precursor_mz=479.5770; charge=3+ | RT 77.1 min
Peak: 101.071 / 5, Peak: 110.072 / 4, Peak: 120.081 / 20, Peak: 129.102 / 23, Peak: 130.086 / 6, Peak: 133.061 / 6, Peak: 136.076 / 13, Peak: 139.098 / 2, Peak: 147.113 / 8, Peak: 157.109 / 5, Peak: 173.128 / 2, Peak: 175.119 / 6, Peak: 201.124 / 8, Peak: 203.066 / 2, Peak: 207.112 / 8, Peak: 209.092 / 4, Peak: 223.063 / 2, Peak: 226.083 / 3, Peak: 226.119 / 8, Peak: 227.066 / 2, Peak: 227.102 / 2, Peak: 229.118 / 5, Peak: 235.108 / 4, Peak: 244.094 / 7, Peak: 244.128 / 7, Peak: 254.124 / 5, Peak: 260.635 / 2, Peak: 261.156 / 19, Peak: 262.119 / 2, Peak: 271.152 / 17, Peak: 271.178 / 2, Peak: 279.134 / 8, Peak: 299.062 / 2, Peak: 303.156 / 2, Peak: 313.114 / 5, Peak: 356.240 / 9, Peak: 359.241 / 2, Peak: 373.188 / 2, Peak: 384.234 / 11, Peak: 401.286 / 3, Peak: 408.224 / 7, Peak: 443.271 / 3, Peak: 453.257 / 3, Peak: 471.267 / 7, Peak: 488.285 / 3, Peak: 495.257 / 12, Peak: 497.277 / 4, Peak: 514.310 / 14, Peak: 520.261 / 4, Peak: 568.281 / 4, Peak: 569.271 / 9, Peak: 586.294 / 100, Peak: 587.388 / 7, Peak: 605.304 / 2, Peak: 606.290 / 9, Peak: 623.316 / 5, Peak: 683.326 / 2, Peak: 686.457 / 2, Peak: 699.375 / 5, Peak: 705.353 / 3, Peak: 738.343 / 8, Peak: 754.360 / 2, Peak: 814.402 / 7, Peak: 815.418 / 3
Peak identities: 147.113 = y1, 261.156 = y2, 408.224 = y3, 495.257 = y4, 623.316 = y5, 738.343 = y6, 271.152 = b2, 384.234 = b3, 471.267 = b4, 586.294 = b5, 699.375 = b6, 814.402 = b7, 129.102 = y1-18, 130.086 = y1-17, 244.128 = y2-17, 605.304 = y5-18, 606.290 = y5-17, 303.156 = y5-18(2+), 254.124 = b2-17, 453.257 = b4-18, 568.281 = b5-18, 569.271 = b5-17, 356.240 = a3, 443.271 = a4, 173.128 = int LS-28, 201.124 = int LS, 203.066 = int SD, 207.112 = int SF-28, 229.118 = int DI, 235.108 = int SF, 244.094 = int DQ, 262.119 = int FN, 101.071 = imm Q, 120.081 = imm F
Proposed peptide: RNLSDIDQSFNK (almost certain, 99%)
Modified residues: none; Formula: C60H97N19O22; Theoretical neutral mass: 1435.7056 Da; Bonds covered: 10 of 11; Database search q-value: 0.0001; Species: Homo sapiens; Order taken from the database: R1-N2

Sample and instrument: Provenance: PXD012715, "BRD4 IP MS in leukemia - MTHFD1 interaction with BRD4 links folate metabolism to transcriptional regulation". Organism of origin: Homo sapiens. Recorded for this sample: strain: MV4-11; material: nuclear extract of leukemia cells; treatment: anti-BRD4 pull-down; extract: BRD4 immunopurification, on-bead digest. Digestion protease: trypsin. Instrument: Q Exactive; fragmentation: HCD.